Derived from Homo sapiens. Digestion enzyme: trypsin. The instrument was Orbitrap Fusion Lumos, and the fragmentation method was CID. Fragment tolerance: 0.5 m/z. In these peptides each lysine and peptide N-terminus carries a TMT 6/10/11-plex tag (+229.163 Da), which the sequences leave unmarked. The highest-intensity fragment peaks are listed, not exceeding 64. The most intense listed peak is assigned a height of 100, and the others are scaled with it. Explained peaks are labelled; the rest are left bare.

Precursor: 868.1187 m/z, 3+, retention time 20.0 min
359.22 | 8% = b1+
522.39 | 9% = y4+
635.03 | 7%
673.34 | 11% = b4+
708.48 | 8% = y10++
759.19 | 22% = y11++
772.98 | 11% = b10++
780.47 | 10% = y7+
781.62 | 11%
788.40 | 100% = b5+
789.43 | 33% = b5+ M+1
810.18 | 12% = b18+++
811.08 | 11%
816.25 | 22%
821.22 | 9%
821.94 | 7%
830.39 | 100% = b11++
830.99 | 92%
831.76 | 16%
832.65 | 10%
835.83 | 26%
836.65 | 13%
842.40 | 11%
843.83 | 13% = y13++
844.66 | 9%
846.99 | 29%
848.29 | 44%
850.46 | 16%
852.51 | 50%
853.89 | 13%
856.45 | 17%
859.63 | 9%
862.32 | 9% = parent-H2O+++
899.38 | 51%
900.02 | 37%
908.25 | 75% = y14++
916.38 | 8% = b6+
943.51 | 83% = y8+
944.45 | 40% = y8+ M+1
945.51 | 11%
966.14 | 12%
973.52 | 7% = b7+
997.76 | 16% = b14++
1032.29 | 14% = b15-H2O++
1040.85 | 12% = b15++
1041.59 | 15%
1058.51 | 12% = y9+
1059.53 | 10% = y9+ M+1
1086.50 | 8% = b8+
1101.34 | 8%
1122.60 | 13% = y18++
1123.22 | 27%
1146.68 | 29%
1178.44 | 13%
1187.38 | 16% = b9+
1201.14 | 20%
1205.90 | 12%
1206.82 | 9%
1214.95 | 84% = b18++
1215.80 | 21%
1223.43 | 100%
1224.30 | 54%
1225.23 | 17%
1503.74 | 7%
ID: EGQEDQGLTKDYGNSPLHR
Confidence in the match: very strong, 99%
Error: +5.9 ppm | Intensity explained: 46% | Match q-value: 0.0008 | Neutral mass: 2601.334 Da | Residues the ladder does not order: G2-E4, G13-N14, P16-H18